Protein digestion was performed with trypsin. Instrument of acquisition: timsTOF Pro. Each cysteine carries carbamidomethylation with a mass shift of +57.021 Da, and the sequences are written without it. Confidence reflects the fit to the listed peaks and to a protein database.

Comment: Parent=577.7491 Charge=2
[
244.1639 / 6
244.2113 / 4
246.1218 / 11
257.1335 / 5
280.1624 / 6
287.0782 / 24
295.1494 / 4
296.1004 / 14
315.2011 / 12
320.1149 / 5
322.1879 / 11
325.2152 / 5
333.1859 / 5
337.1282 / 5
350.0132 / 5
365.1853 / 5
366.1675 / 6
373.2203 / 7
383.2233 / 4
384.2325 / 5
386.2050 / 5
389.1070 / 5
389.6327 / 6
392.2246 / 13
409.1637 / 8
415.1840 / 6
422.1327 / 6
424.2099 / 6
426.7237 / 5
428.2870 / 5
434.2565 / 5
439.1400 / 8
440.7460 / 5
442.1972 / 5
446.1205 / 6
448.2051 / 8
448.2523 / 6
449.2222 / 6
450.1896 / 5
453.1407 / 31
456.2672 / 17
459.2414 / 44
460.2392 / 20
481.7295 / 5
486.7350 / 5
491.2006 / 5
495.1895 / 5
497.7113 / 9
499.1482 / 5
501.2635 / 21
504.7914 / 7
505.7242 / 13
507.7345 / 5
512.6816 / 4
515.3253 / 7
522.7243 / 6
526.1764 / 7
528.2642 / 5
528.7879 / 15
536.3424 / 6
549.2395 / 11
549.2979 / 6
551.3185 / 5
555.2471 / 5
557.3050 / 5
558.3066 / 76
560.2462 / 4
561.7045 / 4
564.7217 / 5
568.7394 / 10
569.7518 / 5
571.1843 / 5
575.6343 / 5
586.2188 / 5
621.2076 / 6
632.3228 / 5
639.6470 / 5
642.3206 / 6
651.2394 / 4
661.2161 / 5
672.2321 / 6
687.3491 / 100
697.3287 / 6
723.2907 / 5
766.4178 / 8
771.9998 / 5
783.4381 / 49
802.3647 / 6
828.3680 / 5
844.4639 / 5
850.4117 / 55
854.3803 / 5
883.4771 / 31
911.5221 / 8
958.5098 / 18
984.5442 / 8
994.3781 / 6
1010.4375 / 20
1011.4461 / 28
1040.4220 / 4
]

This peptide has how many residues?
Residues: 9.

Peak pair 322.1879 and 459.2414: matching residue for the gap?
The step is 137.0535; histidine (H) has residue mass 137.0589 and matches it.

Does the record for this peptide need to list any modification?
Modifications to report: none.

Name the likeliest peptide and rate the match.
GSCYEVHFR (0.99)

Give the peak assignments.
b3-H2O 287.08; y2 322.19; internal CYE 453.14; y3 459.24; y7++ 505.72; y8++ 549.24; y4 558.31; parent-H2O++ 568.74; y5 687.35; y6 850.41; y7 1010.44

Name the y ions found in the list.
y2, y3, y4, y5, y6, y7 and y8.

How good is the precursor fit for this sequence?
The error is -12.0 ppm relative to the theoretical m/z of 577.7560.

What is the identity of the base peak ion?
The peak at m/z 687.3491 is the ion y5, which here means the last 5 residues (EVHFR), charge 1+.

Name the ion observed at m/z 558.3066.
The peak at m/z 558.3066 is assigned to y4, which represents the last 4 residues (VHFR), charge 1+.